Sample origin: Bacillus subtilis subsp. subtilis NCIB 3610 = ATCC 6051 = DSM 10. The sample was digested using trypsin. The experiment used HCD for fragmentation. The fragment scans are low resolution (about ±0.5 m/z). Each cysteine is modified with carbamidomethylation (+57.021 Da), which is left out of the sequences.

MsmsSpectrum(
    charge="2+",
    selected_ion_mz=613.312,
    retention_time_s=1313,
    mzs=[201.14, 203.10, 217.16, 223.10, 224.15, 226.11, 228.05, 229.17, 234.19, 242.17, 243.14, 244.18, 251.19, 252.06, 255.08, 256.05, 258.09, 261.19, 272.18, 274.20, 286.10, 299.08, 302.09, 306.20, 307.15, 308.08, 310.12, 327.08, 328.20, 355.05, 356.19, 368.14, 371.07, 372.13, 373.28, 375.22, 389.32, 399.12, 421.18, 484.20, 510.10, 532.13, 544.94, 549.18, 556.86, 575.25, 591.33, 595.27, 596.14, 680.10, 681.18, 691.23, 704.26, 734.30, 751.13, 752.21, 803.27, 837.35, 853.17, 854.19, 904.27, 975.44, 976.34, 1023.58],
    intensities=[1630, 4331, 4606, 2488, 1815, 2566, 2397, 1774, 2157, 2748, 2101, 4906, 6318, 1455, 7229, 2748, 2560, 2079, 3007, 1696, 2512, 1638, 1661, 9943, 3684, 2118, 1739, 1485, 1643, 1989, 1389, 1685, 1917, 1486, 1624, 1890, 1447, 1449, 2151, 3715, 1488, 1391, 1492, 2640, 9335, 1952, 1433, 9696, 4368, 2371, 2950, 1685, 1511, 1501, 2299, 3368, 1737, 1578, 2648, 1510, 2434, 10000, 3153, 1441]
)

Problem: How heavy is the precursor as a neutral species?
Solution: 1224.609 Da, where the mass equals 2 times (m/z − 1.00728).

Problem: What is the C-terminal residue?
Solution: Residue: arginine (R).

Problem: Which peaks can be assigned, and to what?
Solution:
375.22  y3 +SIR
575.25  y5 +AE
803.27  y7 +VE
975.44  y9 +GD
556.86  y10++ +H
251.19  b2 +IH
223.10  a2
704.26  y6 or b7-H2O
976.34  y9 isotope

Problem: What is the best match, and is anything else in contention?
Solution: IHGDVEAESIR - 0.99

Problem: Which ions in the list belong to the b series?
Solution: b2.

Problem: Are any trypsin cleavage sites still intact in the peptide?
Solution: No missed sites.

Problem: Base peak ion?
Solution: The signal at m/z 975.44 is annotated y9: the last 9 residues (GDVEAESIR), charge 1+.